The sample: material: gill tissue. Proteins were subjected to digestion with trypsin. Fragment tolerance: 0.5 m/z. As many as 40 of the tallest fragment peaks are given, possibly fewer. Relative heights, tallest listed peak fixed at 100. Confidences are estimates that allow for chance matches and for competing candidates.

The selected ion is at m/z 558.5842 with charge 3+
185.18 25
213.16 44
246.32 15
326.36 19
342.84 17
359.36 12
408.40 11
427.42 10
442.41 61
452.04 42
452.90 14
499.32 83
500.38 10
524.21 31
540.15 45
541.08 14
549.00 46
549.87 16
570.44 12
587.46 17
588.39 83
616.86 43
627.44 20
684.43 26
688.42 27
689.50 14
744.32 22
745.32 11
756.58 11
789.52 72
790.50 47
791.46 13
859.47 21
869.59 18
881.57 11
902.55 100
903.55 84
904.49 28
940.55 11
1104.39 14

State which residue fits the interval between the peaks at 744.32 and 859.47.
A gap of 115.15 fits aspartate (D), residue mass 115.03.

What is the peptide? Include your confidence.
FNDYGFDMGGAGPAVR
Estimated confidence: firm, 99%
Other candidates: none close

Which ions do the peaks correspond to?
ion	m/z
y5	499.32
b11 2+	588.39
y4	442.41
b4	540.15
b12 2+	616.86
b9 2+	524.21
y8	684.43
b6	744.32
b7	859.47
y7	627.44
y8 2+	342.84
b10	1104.39
b4 iso1	541.08
y6	570.44
b6 iso1	745.32
y9 2+	408.40
y5 iso1	500.38